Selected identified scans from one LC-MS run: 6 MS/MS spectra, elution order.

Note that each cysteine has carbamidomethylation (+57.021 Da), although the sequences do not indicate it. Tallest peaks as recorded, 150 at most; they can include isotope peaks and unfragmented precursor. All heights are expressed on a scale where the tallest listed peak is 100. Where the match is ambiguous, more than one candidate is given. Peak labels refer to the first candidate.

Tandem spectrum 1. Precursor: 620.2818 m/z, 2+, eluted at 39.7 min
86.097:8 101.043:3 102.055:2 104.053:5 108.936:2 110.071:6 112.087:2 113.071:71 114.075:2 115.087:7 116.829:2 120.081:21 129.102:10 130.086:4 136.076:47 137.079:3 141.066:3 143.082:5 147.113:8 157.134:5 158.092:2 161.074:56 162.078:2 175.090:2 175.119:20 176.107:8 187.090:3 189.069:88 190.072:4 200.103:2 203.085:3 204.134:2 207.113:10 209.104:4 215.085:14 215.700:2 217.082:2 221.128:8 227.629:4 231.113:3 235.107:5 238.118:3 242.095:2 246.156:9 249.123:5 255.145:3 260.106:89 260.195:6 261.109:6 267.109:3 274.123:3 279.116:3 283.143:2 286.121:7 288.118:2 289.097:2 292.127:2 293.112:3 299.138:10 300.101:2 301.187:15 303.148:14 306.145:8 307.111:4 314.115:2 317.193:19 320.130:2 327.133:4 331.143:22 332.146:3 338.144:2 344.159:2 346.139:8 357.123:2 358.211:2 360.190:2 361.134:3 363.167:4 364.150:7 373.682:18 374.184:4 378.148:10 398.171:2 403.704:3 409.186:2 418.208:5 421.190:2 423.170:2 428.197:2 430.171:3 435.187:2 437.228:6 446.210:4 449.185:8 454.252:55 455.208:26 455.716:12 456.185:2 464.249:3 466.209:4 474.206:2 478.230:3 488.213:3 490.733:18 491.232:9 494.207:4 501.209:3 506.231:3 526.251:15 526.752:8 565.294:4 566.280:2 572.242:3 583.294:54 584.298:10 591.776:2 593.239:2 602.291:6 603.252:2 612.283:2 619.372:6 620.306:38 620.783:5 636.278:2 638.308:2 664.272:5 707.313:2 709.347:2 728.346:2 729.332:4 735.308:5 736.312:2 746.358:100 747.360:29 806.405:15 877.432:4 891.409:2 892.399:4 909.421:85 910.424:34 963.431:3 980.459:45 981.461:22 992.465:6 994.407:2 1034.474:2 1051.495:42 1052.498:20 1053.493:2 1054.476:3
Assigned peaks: Imm-E (102.055), Imm-M (104.053), Imm-H (110.071), Imm-R-NH3 (112.087), internal-AA-CO (115.087), Imm-Y (136.076), Imm-Y 13C (137.079), internal-AA (143.082), y_1-NH3 (158.092), a_2 (161.074), a_2 13C (162.078), internal-MA-CO (175.090), y_1 (175.119), b_2 (189.069), b_2 13C (190.072), internal-MA (203.085), internal-AY-CO (207.113), internal-HA (209.104), internal-AY (235.107), b_3-H2O (242.095), y_2 (246.156), b_3 (260.106), b_3 13C (261.109), internal-EH (267.109), internal-MAA (274.123), y_5-H2O^2 (283.143), internal-YE (293.112), internal-YY-CO (299.138), a_4 (303.148), internal-AAY (306.145), y_3 (317.193), internal-YY (327.133), b_4 (331.143), b_4 13C (332.146), internal-EHA (338.144), y_6^2 (373.682), y_6^2 13C (374.184), internal-AYY (398.171), internal-EHAA (409.186), internal-YEH (430.171), y_4-NH3 (437.228), y_7-H2O^2 (446.210), y_4 (454.252), a_5 (466.209), y_8^2 (490.733), y_8^2 13C (491.232), b_5 (494.207), internal-YEHA (501.209), y_9^2 (526.251), y_9^2 13C (526.752), y_5 (583.294), y_5 13C (584.298), y_10^2 (591.776), internal-YYEH (593.239), y_6-H2O (728.346), y_6-NH3 (729.332), y_6 (746.358), y_6 13C (747.360), y_7-H2O (891.409), y_7-NH3 (892.399), y_7 (909.421), y_7 13C (910.424), y_8-NH3 (963.431), y_8 (980.459), y_8 13C (981.461), b_9 (994.407), y_9-NH3 (1034.474), y_9 (1051.495), y_9 13C (1052.498), y_9 13C2 (1053.493)
Suggested sequence: GMAAYYEHAAR
Posterior probability: 99%
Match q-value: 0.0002 | Neutral mass: 1238.549 Da | Order not shown by the fragments: none
Apparently also in the isolation window: FTDAPASSYPGK/2 at m/z 620.80, with y_1 (147.113), y_2 (204.134), b_2 (249.123), y_3 (301.187), b_3 (364.150), b_4 (435.187), y_4 (464.249), y_7 (709.347), y_8 (806.405), y_10 (992.465)

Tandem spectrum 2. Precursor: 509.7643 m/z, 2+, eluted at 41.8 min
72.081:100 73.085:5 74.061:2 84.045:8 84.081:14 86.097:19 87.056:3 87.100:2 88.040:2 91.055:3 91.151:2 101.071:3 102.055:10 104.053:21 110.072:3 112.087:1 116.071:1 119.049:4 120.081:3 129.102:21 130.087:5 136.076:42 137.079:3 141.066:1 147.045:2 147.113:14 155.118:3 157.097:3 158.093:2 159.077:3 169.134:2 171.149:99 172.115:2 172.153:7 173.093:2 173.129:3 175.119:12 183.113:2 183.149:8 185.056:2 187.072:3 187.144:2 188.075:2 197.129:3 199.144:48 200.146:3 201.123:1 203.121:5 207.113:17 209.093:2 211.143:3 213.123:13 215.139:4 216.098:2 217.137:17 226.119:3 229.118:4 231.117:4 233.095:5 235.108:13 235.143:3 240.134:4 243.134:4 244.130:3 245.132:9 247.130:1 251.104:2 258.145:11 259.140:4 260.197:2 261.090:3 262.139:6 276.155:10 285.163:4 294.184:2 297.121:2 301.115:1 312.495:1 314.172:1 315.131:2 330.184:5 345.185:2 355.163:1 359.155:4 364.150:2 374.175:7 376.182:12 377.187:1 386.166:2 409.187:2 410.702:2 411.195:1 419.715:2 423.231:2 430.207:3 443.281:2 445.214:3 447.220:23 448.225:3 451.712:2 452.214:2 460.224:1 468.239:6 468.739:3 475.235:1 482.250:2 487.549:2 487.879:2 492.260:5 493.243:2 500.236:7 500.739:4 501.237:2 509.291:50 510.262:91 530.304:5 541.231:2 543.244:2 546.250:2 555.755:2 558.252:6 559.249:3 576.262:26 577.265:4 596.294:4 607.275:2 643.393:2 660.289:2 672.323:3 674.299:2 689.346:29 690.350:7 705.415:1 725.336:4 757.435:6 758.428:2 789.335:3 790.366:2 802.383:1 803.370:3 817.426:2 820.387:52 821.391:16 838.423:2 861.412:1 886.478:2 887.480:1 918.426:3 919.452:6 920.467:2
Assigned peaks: Imm-V (72.081), Imm-V 13C (73.085), Imm-E-H2O (84.045), Imm-K-NH3 (84.081), Imm-L/I (86.097), Imm-N (87.056), Imm-L/I 13C (87.100), Imm-D (88.040), Imm-E (102.055), Imm-M (104.053), y_1-H2O (129.102), y_1-NH3 (130.087), y_1 (147.113), a_2 (171.149), a_2 13C (172.153), b_2 (199.144), b_2 13C (200.146), internal-VM-CO (203.121), internal-LE-CO (215.139), internal-ML-CO (217.137), internal-VM (231.117), internal-LE (243.134), y_2-H2O (244.130), internal-ML (245.132), y_2 (262.139), internal-EAN-H2O (297.121), internal-AND (301.115), internal-LEA (314.172), internal-EAN (315.131), b_3 (330.184), y_3-NH3 (359.155), internal-MLE (374.175), y_3 (376.182), y_3 13C (377.187), internal-MLEA (445.214), y_4 (447.220), y_4 13C (448.225), y_5-H2O (558.252), y_5 (576.262), y_5 13C (577.265), y_6-NH3 (672.323), y_6 (689.346), y_6 13C (690.350), y_7-H2O (802.383), y_7 (820.387), y_7 13C (821.391), y_8 (919.452)
Suggested sequence: VVMLEANDK
Posterior probability: 99%
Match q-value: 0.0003 | Neutral mass: 1017.514 Da | Order not shown by the fragments: none

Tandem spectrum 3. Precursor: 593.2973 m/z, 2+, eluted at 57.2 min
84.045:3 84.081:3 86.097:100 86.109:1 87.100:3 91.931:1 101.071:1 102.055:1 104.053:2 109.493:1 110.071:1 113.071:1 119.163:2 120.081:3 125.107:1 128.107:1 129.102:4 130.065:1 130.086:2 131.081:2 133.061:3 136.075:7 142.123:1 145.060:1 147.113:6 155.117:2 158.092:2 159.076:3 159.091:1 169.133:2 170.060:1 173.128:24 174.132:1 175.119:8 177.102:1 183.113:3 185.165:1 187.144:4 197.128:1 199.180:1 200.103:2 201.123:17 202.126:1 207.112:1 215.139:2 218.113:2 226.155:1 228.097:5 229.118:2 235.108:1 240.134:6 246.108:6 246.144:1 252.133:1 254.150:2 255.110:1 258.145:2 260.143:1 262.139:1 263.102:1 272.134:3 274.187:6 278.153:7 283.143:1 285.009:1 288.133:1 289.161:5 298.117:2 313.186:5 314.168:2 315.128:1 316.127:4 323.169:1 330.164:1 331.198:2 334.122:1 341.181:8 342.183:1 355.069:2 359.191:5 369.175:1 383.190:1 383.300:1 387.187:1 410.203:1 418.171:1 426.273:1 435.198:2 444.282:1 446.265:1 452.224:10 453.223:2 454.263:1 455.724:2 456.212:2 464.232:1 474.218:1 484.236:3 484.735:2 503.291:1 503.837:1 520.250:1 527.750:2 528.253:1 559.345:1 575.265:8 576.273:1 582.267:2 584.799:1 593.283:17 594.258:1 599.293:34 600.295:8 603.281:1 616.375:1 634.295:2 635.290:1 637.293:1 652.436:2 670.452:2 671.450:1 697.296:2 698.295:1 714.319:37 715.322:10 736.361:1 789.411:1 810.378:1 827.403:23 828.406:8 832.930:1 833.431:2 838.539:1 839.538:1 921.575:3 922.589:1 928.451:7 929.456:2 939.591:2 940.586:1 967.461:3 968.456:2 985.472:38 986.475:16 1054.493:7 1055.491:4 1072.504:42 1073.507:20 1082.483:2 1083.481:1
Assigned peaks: Imm-L/I (86.097), Imm-L/I 13C (87.100), Imm-F (120.081), internal-GT-CO (131.081), Imm-Y (136.075), internal-SG (145.060), y_1-NH3 (158.092), internal-GT (159.076), a_2 (173.128), a_2 13C (174.132), y_1 (175.119), b_2-H2O (183.113), internal-TL-CO (187.144), internal-TL-H2O (197.128), b_2 (201.123), b_2 13C (202.126), internal-TL (215.139), internal-SGT-H2O (228.097), internal-LD (229.118), internal-DF-CO (235.108), b_3-H2O (240.134), internal-SGT (246.108), b_3 (258.145), internal-DF (263.102), y_2-NH3 (272.134), y_2 (289.161), internal-TLD (330.164), a_4 (331.198), b_4-H2O (341.181), b_4-H2O 13C (342.183), b_4 (359.191), internal-GTLD (387.187), y_3-NH3 (435.198), y_3 (452.224), y_3 13C (453.223), b_5-H2O (454.263), y_7-H2O^2 (455.724), y_7-NH3^2 (456.212), y_8-H2O^2 (484.236), y_8-H2O^2 13C (484.735), y_9-H2O^2 (527.750), y_9-H2O^2 13C (528.253), y_4-NH3 (582.267), y_4 (599.293), y_4 13C (600.295), y_5-NH3 (697.296), y_5-NH3 13C (698.295), y_5 (714.319), y_5 13C (715.322), y_6-NH3 (810.378), y_6 (827.403), y_6 13C (828.406), y_7 (928.451), y_7 13C (929.456), y_8-H2O (967.461), y_8 (985.472), y_8 13C (986.475), y_9-H2O (1054.493), y_9-H2O 13C (1055.491), y_9 (1072.504), y_9 13C (1073.507)
Suggested sequence: ISGTLDFYNR
Posterior probability: 99%
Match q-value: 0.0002 | Neutral mass: 1184.580 Da | Order not shown by the fragments: none

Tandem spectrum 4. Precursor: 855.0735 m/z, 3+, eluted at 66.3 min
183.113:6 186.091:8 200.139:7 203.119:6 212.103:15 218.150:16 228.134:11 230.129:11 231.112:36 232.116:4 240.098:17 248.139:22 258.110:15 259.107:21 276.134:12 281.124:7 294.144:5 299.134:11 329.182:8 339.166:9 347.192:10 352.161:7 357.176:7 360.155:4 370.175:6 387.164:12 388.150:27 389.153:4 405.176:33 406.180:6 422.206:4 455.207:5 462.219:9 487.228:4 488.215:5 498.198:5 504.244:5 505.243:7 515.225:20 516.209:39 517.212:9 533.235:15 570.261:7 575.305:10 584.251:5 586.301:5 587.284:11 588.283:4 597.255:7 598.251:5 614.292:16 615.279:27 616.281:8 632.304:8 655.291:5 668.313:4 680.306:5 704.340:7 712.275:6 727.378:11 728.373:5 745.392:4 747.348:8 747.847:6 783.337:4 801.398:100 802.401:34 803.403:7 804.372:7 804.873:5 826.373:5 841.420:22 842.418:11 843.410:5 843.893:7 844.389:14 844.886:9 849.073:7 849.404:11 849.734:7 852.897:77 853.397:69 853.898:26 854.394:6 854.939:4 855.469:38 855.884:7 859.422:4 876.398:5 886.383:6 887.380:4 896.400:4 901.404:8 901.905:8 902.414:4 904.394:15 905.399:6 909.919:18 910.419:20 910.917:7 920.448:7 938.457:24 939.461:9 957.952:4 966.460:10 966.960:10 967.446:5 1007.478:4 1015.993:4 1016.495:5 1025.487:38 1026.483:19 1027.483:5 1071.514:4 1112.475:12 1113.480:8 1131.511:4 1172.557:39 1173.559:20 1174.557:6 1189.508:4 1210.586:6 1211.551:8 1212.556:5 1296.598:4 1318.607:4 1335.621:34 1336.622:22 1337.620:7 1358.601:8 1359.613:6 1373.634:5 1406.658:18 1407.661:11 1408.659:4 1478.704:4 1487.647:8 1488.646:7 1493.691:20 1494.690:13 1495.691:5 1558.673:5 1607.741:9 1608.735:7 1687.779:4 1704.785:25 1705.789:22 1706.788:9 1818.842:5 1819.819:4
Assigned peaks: y_2-H2O (200.139), internal-NP (212.103), y_2 (218.150), internal-QV (228.134), internal-EQ-H2O (240.098), a_2 (248.139), internal-EQ (258.110), b_2-NH3 (259.107), b_2 (276.134), internal-PNS-H2O (281.124), internal-PNS (299.134), y_3-H2O (329.182), internal-EQV-H2O (339.166), y_3 (347.192), internal-EQV (357.176), b_3-H2O (387.164), b_3-NH3 (388.150), b_3-NH3 13C (389.153), b_3 (405.176), b_3 13C (406.180), y_4 (462.219), y_9-H2O^2 (504.244), a_4 (505.243), b_4-H2O (515.225), b_4-NH3 (516.209), b_4-NH3 13C (517.212), b_4 (533.235), y_5 (575.305), b_5-H2O (614.292), b_5-NH3 (615.279), b_5-NH3 13C (616.281), b_5 (632.304), internal-PELDEA (655.291), y_11^2 (668.313), internal-PNSAYF (680.306), y_6 (704.340), b_6-H2O (727.378), b_6 (745.392), y_13^2 (747.348), y_13^2 13C (747.847), y_7 (801.398), y_7 13C (802.401), y_7 13C2 (803.403), y_14^2 (804.372), y_14^2 13C (804.873), b_7-H2O (841.420), b_7-H2O 13C (842.418), y_15-H2O^2 (843.893), y_15-NH3^2 (844.389), y_15-NH3^2 13C (844.886), p-H2O^3 (849.073), p-H2O^3 13C (849.404), p-H2O^3 13C2 (849.734), y_15^2 (852.897), y_15^2 13C (853.397), y_15^2 13C2 (853.898), y_15^2 13C3 (854.394), y_16-NH3^2 (901.404), y_16-NH3^2 13C (901.905), y_16-NH3^2 13C2 (902.414), y_16^2 (909.919), y_16^2 13C (910.419), y_16^2 13C2 (910.917), y_8-H2O (920.448), y_8 (938.457), y_8 13C (939.461), y_17-NH3^2 (957.952), y_17^2 (966.460), y_17^2 13C (966.960), y_9-H2O (1007.478), y_18^2 (1015.993), y_18^2 13C (1016.495), y_9 (1025.487), y_9 13C (1026.483), y_9 13C2 (1027.483), y_19-NH3^2 (1071.514), y_10 (1172.557), y_10 13C (1173.559), y_10 13C2 (1174.557), b_11-H2O (1210.586), y_11 (1335.621), y_11 13C (1336.622), y_11 13C2 (1337.620), y_12 (1406.658), y_12 13C (1407.661), y_12 13C2 (1408.659), y_13 (1493.691), y_13 13C (1494.690), y_13 13C2 (1495.691), y_14 (1607.741), y_14 13C (1608.735), y_15 (1704.785), y_15 13C (1705.789), y_15 13C2 (1706.788), y_16 (1818.842)
Suggested sequence: QFEQVLNPNSAYFSHPELDEAK
Posterior probability: 99%
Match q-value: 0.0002 | Neutral mass: 2562.199 Da | Order not shown by the fragments: Q1-F2, A21-K22

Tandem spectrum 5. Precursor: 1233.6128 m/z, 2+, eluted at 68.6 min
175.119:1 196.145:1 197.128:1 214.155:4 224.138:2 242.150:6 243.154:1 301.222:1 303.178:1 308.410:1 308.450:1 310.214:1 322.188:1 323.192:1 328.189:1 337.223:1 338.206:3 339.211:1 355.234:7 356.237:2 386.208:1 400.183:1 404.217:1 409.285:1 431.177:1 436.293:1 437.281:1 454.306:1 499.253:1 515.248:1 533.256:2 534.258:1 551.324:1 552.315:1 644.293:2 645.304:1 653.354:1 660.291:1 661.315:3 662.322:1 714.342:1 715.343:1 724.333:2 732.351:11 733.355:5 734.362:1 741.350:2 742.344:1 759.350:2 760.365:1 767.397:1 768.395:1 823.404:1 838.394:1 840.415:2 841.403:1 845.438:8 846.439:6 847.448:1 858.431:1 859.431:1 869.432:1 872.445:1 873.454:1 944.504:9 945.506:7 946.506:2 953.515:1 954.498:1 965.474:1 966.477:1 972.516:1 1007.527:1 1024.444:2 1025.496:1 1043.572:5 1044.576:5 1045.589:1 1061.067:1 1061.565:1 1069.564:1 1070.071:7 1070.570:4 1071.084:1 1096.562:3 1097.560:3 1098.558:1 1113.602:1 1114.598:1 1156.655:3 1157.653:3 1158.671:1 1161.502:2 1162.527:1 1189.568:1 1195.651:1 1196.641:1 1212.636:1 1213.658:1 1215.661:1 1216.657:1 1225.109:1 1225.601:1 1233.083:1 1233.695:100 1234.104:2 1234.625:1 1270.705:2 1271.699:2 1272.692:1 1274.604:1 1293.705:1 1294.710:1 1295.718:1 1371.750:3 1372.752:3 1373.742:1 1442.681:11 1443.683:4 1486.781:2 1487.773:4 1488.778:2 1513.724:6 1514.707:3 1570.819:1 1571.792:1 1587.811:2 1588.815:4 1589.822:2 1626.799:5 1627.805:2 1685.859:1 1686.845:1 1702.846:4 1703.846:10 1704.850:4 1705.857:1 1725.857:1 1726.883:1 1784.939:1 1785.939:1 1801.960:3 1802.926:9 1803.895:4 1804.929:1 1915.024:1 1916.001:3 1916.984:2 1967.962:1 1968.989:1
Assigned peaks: y_1 (175.119), y_2 (303.178), b_4 (400.183), b_5 (499.253), b_7-NH3 (724.333), b_7 (741.350), b_8-NH3 (823.404), y_6 (838.394), b_8 (840.415), b_9 (953.515), b_10-NH3 (1007.527), y_8 (1024.444), y_18-NH3^2 (1025.496), y_9 (1161.502), y_21-NH3^2 (1189.568), p-NH3^2 (1225.109), p-NH3^2 13C (1225.601), y_10 (1274.604), y_12 (1442.681), y_12 13C (1443.683), y_13 (1513.724), y_14 (1626.799), y_14 13C (1627.805), y_15 (1725.857), y_17 (1967.962)
Suggested sequence: AVDNVNQVIAPALHGECVFEQR
Posterior probability: 99%
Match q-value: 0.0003 | Neutral mass: 2465.211 Da | Order not shown by the fragments: A1-N4, N6-Q7, P11-A12, G15-E16, C17-E20

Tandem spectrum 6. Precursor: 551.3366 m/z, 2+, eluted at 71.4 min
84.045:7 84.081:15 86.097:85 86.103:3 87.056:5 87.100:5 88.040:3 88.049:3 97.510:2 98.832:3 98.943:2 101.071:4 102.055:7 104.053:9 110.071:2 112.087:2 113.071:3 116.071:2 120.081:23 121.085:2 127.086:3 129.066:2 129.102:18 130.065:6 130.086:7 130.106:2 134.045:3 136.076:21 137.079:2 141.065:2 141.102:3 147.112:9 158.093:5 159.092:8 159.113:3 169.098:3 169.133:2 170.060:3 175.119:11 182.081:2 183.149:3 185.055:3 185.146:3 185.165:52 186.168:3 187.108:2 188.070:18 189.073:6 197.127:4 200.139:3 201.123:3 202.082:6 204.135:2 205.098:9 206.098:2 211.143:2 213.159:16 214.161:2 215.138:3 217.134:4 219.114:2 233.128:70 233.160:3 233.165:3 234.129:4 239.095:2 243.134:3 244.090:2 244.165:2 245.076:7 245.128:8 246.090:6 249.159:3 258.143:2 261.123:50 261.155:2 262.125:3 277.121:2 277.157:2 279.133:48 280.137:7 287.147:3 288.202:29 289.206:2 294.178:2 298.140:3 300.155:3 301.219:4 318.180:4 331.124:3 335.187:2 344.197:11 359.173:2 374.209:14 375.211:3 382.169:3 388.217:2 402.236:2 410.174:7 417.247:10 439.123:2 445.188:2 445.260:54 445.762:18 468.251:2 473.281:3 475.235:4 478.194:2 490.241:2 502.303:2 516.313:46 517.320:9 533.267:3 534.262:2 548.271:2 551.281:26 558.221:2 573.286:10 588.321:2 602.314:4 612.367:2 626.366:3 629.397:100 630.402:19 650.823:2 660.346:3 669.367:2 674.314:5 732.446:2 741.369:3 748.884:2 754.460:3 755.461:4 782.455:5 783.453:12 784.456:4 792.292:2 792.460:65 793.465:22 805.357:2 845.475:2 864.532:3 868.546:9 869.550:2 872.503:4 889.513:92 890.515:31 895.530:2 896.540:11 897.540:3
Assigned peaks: Imm-E-H2O (84.045), Imm-L/I (86.097), Imm-L/I 13C (87.100), Imm-E (102.055), Imm-R-NH3 (112.087), Imm-Y (136.076), Imm-Y 13C (137.079), y_1-NH3 (158.093), y_1 (175.119), internal-LP-CO (183.149), a_2 (185.165), a_2 13C (186.168), internal-LP (211.143), b_2 (213.159), b_2 13C (214.161), internal-EL-CO (215.138), internal-PY-CO (233.128), internal-PY-CO 13C (234.129), internal-EL (243.134), internal-PY (261.123), internal-PY 13C (262.125), y_2 (288.202), y_2 13C (289.206), internal-LPY (374.209), internal-LPY 13C (375.211), y_6-NH3^2 (388.217), y_3 (417.247), y_7^2 (445.260), y_7^2 13C (445.762), y_4 (516.313), y_4 13C (517.320), internal-PYIVE (602.314), y_5-NH3 (612.367), y_5 (629.397), y_5 13C (630.402), y_6 (792.460), y_6 13C (793.465), y_7 (889.513), y_7 13C (890.515)
Suggested sequence: VLPYIVELR
Posterior probability: 99%
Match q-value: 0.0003 | Neutral mass: 1100.659 Da | Order not shown by the fragments: V1-L2

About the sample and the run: The origin of the sample is Segatella baroniae B14. Protein extraction, SDS-PAGE, in-gel tryptic digest, STAGE tips; nano-LC (C18, 110 min gradient) on Q Exactive HF-X, label-free quantification with MaxQuant. Recorded for this sample: strain: B14; material: cells; medium: M2-B. The protein sample was treated with trypsin for digestion. MS/MS fragmentation: HCD.